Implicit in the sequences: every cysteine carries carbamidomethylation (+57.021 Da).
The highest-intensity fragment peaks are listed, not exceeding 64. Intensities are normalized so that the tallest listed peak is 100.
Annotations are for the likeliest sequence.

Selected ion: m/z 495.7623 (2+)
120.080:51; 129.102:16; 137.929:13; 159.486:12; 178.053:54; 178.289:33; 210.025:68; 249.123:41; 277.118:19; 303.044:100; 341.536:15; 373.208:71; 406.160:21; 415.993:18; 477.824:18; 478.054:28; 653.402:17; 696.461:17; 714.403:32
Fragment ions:
373.208 → y3
714.403 → y6
277.118 → b2
406.160 → b3
129.102 → y1-H2O
249.123 → a2
120.080 → imm. F
Best match: FEELVPEK (confidence 0.90)
Chemical formula: C46H71N9O15
Theoretical neutral mass: 989.5070 Da
Precursor error: +3.1 ppm
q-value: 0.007
Precursor neutral mass: 989.510 Da
Order not shown by the fragments: F1-E2, L4-V5, P6-K8

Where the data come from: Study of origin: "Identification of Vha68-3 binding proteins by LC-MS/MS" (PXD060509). The sample material stems from Drosophila melanogaster. Sample conditions: strain: S2 cell line; material: cells; extract: anti-HA immunoprecipitate, in-gel digest. Protease used: trypsin. Spectra were acquired on Orbitrap Fusion Lumos. Fragment m/z values are singly charged equivalents where a charge could be assigned, and as recorded otherwise.